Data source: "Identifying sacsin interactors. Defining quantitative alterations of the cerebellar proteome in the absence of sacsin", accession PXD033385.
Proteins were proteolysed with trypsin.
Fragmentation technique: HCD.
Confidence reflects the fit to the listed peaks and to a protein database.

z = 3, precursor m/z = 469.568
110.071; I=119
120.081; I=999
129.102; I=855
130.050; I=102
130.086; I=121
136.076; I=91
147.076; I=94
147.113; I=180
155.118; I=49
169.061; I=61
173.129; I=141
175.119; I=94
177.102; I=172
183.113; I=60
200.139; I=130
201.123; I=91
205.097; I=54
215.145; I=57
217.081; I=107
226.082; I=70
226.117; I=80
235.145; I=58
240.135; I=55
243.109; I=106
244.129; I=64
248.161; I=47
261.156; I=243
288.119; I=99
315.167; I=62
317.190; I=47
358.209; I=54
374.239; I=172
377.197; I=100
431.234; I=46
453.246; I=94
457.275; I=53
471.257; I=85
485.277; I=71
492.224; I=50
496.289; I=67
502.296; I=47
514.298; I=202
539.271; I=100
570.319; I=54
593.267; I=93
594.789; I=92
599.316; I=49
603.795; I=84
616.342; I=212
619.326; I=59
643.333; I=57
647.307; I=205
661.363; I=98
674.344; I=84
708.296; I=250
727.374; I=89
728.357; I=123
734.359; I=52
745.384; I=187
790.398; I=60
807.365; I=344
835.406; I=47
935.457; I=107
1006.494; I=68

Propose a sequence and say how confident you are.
{"LSEAAKVN(+0.98)TDAMR": 0.99}

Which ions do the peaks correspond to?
[(807.365, "y7"), (708.296, "y6"), (647.307, "y12^2"), (173.129, "a2"), (935.457, "y8"), (539.271, "y10^2"), (377.197, "y3"), (288.119, "int. SEA"), (175.119, "y1"), (593.267, "y5"), (594.789, "y11-H2O^2"), (201.123, "b2"), (603.795, "y11^2"), (1006.494, "y9"), (183.113, "b2-H2O"), (492.224, "y4")]

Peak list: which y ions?
y1, y3, y4, y5, y6, y7, y8, y9, y10, y11 and y12.

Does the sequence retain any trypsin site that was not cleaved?
Cleavage was missed after K6, for a total of 1.

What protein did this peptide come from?
Neurofilament heavy polypeptide (NEFH, P12036, Homo sapiens), residues 300 to 312 (shared; other genes: 1).

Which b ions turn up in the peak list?
b2.